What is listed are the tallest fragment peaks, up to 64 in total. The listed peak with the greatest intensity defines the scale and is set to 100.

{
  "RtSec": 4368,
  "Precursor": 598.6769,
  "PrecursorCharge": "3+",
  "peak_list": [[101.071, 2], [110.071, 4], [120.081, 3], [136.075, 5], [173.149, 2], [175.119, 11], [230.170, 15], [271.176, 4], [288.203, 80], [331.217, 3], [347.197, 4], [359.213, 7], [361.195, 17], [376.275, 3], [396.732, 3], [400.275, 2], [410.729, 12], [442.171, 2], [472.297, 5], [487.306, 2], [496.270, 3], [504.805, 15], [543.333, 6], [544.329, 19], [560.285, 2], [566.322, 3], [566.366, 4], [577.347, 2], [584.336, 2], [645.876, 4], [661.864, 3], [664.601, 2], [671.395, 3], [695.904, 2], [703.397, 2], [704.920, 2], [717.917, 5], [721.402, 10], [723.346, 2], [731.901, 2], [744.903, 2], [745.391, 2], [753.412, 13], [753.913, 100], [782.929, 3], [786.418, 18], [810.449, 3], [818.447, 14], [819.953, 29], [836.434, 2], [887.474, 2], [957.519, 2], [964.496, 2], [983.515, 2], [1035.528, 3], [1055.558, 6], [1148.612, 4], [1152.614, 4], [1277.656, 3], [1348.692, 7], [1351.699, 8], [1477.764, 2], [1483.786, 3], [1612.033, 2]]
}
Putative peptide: [TMT6plex]-EIAQDFK[TMT6plex]TDLR, 99%
Mods: a TMT 6/10/11-plex tag on the N-terminus and a TMT 6/10/11-plex tag on K7
Elemental formula: C74[13C]8H134N18[15N]2O24
Theoretical neutral mass: 1793.0089 Da
Mass error: -0.0 ppm
Precursor neutral mass: 1793.009 Da
Peak annotations: y1 = 175.119; y2 = 288.203; y6++ = 504.805; y9++ = 661.864; b1 = 359.213; b2 = 472.297; b3 = 543.333; b4 = 671.395; b5 = 786.418; b7++ = 645.876; b9++ = 753.913; b10++ = 810.449; y2-NH3 = 271.176; b9-H2O++ = 744.903; a1 = 331.217; imm. Q = 101.071; imm. F = 120.081; whole tag = 230.170

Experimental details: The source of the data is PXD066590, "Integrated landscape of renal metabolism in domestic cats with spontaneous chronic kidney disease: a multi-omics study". Organism of origin: Felis catus. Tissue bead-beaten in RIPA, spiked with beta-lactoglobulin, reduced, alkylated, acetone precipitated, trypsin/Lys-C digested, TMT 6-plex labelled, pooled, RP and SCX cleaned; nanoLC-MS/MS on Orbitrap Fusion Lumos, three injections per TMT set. Sample conditions: material: kidney medulla. The digesting enzyme was trypsin. Acquisition instrument: Orbitrap Fusion Lumos.